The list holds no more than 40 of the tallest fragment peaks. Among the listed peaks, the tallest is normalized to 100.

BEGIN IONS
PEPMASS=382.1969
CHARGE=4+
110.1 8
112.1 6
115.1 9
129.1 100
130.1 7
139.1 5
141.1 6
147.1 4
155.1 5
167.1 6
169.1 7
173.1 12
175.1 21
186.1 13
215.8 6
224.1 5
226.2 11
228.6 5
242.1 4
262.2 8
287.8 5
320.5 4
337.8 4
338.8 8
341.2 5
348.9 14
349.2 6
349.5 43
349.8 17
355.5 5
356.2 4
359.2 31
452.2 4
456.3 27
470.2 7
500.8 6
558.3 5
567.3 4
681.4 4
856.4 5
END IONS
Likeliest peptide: no reliable match
Measured neutral mass: 1524.758 Da

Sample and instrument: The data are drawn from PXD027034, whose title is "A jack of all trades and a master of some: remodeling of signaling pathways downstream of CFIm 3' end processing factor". The analysed material came from Homo sapiens. Sample details: material: cultured cells (cell line). The experiment used Q Exactive HF as its mass spectrometer. Fragment m/z values are accurate only to about 0.5.